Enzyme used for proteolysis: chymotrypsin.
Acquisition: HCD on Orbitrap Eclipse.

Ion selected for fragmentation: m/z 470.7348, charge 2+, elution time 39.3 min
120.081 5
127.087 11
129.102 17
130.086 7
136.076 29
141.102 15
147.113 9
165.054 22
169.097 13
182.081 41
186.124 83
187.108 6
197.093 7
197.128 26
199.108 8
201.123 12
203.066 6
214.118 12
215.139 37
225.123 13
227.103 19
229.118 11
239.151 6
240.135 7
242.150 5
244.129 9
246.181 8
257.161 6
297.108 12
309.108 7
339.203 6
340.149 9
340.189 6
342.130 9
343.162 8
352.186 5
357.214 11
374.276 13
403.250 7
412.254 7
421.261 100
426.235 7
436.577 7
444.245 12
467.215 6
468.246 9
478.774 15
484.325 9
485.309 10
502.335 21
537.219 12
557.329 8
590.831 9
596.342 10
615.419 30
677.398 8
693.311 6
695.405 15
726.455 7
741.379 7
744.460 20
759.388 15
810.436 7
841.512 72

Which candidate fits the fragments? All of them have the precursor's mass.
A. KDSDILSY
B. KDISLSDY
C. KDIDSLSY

B, namely KDISLSDY.

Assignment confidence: very high, 99%
Ion assignments:
136.076 → imm(Y)
182.081 → y1
227.103 → b2-NH3
244.129 → b2
297.108 → y2
339.203 → b3-H2O
340.189 → b3-NH3
357.214 → b3
426.235 → b4-H2O
444.245 → b4
557.329 → b5
741.379 → b7-H2O
759.388 → b7